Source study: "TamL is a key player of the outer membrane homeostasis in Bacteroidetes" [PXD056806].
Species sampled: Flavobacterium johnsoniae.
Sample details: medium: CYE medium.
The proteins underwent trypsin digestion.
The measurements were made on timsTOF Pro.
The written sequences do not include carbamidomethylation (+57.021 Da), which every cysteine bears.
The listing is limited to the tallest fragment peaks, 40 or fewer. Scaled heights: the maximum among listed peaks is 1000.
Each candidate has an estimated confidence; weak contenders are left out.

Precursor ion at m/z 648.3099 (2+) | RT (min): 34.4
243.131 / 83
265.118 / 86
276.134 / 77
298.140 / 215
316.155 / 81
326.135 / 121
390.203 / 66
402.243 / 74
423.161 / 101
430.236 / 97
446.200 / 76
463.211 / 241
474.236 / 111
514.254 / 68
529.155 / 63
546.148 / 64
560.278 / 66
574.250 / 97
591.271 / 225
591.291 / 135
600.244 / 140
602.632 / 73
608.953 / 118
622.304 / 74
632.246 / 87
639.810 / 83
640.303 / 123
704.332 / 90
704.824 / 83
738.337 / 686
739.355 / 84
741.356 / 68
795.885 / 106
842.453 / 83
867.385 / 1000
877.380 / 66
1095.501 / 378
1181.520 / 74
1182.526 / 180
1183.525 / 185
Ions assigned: internal IE = 243.131, internal FQ = 276.134, b3-H2O = 298.140, b3 = 316.155, internal IEF = 390.203, y5 = 463.211, y6-NH3 = 574.250, y6 = 591.271, y7 = 738.337, y8 = 867.385, y10 = 1095.501, y11 = 1182.526, y11 iso1 = 1183.525
Top hit: ISDIEFQGDGSK
Probability correct: 99%
Modified residues: none; Monoisotopic mass: 1294.6041 Da; Error: +0.9 ppm; Intensity explained: 59%; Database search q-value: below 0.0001; Precursor neutral mass: 1294.605 Da; Order taken from the database: G8-K12